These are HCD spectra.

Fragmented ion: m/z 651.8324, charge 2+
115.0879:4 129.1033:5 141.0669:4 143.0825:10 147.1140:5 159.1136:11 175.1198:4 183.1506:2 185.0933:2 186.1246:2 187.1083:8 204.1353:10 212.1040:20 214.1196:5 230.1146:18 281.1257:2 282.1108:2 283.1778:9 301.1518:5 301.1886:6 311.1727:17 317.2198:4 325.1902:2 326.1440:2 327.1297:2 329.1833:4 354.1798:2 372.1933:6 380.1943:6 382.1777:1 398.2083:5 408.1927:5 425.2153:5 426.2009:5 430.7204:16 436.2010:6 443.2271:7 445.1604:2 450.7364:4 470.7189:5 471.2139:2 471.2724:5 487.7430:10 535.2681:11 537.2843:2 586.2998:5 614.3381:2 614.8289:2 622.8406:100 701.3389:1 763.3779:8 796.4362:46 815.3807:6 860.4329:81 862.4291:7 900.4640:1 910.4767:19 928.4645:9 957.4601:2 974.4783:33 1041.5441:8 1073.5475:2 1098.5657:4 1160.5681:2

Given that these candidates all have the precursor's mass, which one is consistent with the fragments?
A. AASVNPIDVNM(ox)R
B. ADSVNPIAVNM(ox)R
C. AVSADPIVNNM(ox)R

Answer: A
Match counts for b and y ions: 14 for A, 3 for B and 5 for C.

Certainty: confident, 99%
Labelled peaks:
860.4329,y7
796.4362,y7-CH4SO
974.4783,y8
212.1040,b3-H2O
910.4767,y8-CH4SO
230.1146,b3
311.1727,b4-H2O
430.7204,y7++
535.2681,y4
159.1136,internal SV-CO
143.0825,b2
487.7430,y8++
763.3779,y6
187.1083,internal SV
443.2271,b5
301.1886,a4
436.2010,y3
426.2009,b5-NH3
471.2724,y4-CH4SO
586.2998,y5-CH4SO
301.1518,internal SVN
398.2083,internal SVNP
425.2153,b5-H2O
214.1196,internal VN
329.1833,b4
175.1198,y1
115.0879,a2
186.1246,internal VN-CO
1073.5475,y9
1160.5681,y10
325.1902,internal NPI